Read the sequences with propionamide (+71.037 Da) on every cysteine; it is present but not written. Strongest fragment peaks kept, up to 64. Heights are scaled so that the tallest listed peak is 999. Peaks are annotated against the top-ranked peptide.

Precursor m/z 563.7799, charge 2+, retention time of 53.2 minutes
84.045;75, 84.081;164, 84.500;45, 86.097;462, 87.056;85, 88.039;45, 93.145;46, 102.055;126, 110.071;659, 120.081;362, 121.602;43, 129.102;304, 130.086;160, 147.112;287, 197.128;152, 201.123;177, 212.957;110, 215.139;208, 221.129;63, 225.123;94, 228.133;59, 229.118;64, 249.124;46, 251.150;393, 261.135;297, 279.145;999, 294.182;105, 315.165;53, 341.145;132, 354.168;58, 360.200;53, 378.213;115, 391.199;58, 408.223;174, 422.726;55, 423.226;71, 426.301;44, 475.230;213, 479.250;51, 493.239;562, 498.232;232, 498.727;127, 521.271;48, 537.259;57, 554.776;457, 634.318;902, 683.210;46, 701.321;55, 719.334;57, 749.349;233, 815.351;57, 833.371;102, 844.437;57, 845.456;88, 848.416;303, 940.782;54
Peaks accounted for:
m/z 279.145: b2
m/z 634.318: y5
m/z 110.071: H immonium
m/z 493.239: b4
m/z 86.097: L/I immonium
m/z 554.776: parent-H2O^2
m/z 251.150: a2
m/z 120.081: F immonium
m/z 129.102: y1-H2O
m/z 848.416: y7
m/z 261.135: b2-H2O
m/z 147.112: y1
m/z 749.349: y6
m/z 475.230: b4-H2O
m/z 408.223: y3
m/z 84.081: K-NH3 immonium
m/z 130.086: y1-NH3
m/z 341.145: int PEN
m/z 102.055: E immonium
m/z 378.213: b3
m/z 294.182: y2
m/z 833.371: b7
m/z 87.056: N immonium
m/z 84.045: E-H2O immonium
m/z 391.199: y3-NH3
m/z 719.334: b6
m/z 537.259: y4
m/z 701.321: b6-H2O
m/z 360.200: b3-H2O
m/z 88.039: D immonium
Matches:
- (fo)-LHVDPENFK | high
PTMs: formylation on the N-terminus
Elemental formula: C51H75N13O16
Explained intensity: 79%
Cleavages seen: 7 of 8
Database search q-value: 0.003
Protein match: Hemoglobin subunit beta (HBB, P02070)
Location: 95-103
Taxon: Bos taurus

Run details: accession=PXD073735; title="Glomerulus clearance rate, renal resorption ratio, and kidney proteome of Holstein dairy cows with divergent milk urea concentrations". The material is from Bos taurus. Digest: trypsin. Instrument: Q Exactive HF.